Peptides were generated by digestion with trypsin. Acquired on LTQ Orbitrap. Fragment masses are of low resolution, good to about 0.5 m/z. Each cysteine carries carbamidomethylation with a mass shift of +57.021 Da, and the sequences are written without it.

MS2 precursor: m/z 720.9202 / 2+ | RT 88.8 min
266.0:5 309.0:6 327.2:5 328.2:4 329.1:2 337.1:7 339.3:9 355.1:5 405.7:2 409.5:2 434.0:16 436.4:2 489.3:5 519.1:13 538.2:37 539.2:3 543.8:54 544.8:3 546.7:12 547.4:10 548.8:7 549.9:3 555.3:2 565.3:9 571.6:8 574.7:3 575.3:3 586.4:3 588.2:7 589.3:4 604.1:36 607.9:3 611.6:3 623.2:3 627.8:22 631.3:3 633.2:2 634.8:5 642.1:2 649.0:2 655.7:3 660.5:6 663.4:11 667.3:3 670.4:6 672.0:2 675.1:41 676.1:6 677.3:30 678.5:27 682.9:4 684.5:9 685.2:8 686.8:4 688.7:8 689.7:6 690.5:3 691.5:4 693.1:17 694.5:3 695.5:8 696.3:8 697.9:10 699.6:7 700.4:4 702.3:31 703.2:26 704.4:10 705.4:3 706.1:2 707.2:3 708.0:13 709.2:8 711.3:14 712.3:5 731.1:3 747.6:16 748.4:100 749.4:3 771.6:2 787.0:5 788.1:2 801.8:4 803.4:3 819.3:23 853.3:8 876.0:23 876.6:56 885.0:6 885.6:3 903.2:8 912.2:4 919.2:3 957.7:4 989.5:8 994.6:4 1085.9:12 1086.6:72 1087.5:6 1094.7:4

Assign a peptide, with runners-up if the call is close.
EGPAPLGAPLPIFR[+6.0201] 99%

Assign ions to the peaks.
266.0 is b3-H2O; 337.1 is b4-H2O; 355.1 is b4; 434.0 is b5-H2O; 538.2 is y4; 539.2 is y4 isotope; 543.8 is y10(2+); 565.3 is b6; 604.1 is b7-H2O; 627.8 is y12(2+); 675.1 is b8-H2O; 676.1 is b8-H2O isotope; 693.1 is b8; 748.4 is y6; 749.4 is y6 isotope; 819.3 is y7; 876.6 is y8; 989.5 is y9; 1086.6 is y10; 1087.5 is y10 isotope

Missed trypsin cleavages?
Missed sites: 0.

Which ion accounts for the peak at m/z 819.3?
The peak at m/z 819.3 comes from y7, that is, the last 7 residues (APLPIFR), charge 1+.

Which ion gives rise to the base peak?
The ion y6 accounts for m/z 748.4: the last 6 residues (PLPIFR), charge 1+.